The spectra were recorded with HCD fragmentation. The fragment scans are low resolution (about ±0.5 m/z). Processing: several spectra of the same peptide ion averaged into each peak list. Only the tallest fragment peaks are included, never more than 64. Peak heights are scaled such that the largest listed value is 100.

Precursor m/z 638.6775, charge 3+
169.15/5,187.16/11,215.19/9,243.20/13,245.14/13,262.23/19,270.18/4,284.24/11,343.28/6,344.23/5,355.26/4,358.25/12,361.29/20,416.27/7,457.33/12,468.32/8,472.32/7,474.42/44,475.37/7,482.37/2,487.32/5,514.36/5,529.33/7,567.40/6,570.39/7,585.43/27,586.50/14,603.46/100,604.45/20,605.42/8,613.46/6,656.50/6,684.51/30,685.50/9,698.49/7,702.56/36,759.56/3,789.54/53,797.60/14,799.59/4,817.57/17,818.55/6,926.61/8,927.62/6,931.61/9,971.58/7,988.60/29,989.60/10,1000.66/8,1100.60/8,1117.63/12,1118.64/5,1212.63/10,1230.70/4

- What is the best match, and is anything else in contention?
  {"VKDELVLEGNDVELVSR": "99%"}

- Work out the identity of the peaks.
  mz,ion
245.14,y2-NH3
262.23,y2
361.29,y3
457.33,y8-H2O++ or y4-NH3
472.32,b4
474.42,y4
475.37,y4 13C
567.40,b5-H2O
585.43,b5
603.46,y5
604.45,y5 13C
684.51,b6
702.56,y6
797.60,b7
799.59,y7-H2O
817.57,y7
818.55,y7 13C
926.61,b8
927.62,b8 13C
931.61,y8
971.58,y9-NH3
988.60,y9
989.60,y9 13C
1100.60,y10-NH3
1117.63,y10
1118.64,y10 13C
1212.63,b11
1230.70,y11